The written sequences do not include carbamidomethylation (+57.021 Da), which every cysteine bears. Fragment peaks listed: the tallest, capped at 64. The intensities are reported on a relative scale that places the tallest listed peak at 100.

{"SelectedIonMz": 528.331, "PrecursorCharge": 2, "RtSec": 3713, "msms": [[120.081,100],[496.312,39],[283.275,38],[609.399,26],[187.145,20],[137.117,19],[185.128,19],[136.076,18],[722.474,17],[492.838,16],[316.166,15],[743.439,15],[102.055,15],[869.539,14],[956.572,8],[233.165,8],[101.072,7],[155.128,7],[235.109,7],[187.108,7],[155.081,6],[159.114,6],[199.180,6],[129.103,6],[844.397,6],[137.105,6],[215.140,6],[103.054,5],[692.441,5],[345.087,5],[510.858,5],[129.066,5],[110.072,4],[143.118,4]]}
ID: VSFLLPTLR(+10.01) (almost certain)
Modified residues: a heavy SILAC label on R9 | Formula: C44[13C]6H84N8[15N]4O12 | Theoretical neutral mass: 1054.6414 Da | Intensity explained: 58% | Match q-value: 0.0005 | Source protein: Leucine-rich repeat and WD repeat-containing protein 1 (LRWD1, Q9UFC0) | Precursor neutral mass: 1054.647 Da
Peak identities: {"immonium F": 120.08, "a2": 159.11, "y1": 185.13, "b2": 187.11, "internal TL-CO": 187.15, "internal TL": 215.14, "internal SF": 235.11, "b3-H2O": 316.17, "y4": 496.31, "y5": 609.40, "y6": 722.47, "y7": 869.54, "y8": 956.57}

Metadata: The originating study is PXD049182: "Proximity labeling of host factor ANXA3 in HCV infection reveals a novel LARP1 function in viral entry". SILAC-labeled Huh7.5 cells, biotin labeling, streptavidin pull-down of mixed light/heavy lysates, SDS-PAGE and in-gel trypsin digestion; nanoAcquity C18 60 min gradient, Q Exactive DDA top15 HCD. Sample details: organism: Homo sapiens; hepatitis C virus; strain: Huh7.5; material: cell lysate streptavidin pull-down; extract: biotinylated proteins, streptavidin enrichment, in-gel trypsin digest. Proteins were cut into peptides with trypsin. Spectra were acquired by HCD fragmentation; the instrument was Q Exactive.